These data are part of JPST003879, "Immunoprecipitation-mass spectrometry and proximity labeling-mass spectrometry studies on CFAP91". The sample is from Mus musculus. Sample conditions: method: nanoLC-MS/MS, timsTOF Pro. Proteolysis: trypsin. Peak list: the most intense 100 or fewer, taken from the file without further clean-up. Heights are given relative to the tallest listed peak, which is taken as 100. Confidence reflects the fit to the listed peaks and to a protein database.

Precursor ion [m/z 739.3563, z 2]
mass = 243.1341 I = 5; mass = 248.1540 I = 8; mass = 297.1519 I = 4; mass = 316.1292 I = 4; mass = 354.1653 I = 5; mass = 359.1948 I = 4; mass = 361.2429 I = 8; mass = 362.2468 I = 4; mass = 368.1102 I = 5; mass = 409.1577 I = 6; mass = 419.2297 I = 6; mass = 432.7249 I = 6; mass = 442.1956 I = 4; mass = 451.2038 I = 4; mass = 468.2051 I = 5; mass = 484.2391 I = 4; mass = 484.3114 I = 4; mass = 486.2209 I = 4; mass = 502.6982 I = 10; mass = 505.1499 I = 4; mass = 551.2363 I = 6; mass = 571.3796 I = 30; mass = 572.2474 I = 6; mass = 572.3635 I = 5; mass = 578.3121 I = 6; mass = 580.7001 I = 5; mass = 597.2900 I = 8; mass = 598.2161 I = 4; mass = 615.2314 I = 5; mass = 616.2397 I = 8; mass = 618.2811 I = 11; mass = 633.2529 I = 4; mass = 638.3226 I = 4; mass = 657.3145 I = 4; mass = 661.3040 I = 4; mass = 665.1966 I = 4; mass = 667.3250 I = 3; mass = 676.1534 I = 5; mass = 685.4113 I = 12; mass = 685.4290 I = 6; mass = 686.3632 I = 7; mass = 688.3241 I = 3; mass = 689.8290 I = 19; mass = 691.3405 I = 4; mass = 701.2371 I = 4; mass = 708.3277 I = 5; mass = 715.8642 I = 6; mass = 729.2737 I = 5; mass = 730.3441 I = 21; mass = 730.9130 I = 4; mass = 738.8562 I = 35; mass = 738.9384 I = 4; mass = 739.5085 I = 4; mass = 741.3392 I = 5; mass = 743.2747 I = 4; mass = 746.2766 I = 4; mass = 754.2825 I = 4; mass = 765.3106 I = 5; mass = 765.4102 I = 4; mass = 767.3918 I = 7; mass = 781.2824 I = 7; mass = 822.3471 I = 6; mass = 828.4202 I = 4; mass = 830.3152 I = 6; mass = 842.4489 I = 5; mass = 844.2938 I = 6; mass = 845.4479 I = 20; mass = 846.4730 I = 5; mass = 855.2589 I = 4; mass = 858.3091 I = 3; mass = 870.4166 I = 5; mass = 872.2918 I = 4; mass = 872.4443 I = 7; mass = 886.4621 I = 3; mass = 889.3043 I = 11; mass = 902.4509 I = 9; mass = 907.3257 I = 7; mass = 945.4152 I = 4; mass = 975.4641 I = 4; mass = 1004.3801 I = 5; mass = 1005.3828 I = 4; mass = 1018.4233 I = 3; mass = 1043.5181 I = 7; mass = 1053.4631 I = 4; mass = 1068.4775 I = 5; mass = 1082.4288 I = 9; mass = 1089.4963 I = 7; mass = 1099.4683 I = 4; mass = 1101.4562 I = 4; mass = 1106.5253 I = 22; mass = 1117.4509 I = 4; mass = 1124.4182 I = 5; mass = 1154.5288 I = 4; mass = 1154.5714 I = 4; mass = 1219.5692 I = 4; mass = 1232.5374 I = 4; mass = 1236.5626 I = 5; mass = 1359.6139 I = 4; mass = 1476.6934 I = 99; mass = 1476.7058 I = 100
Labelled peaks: y3 at 361.2429, y5 at 571.3796, y6 at 685.4290, y7 at 845.4479, y9 at 1106.5253, y10++ at 618.2811, b2 at 243.1341, b4 at 486.2209, b5 at 633.2529, b7 at 907.3257, b8 at 1004.3801, b9 at 1117.4509, y7-NH3 at 828.4202, y8-NH3 at 975.4641, y9-NH3 at 1089.4963, b3-H2O at 354.1653, b4-H2O at 468.2051, b5-H2O at 615.2314, b5-NH3 at 616.2397, b7-H2O at 889.3043, b9-CH4SO at 1053.4631, b9-H2O at 1099.4683, p-H2O++ at 730.3441, y3 iso1 at 362.2468, b8 iso1 at 1005.3828
Likeliest peptide: ELENM(ox)C(cam)NPIITK
Probability correct: 99%
Other candidates: none
Modifications: oxidation on M5 and carbamidomethylation on C6
Molecular formula: C61H104N16O22S2
Monoisotopic mass: 1476.6953 Da
Precursor error: +1.9 ppm
Intensity explained: 26%
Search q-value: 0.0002
Measured neutral mass: 1476.698 Da
Stretches of unproven order: E1-L2, I10-K12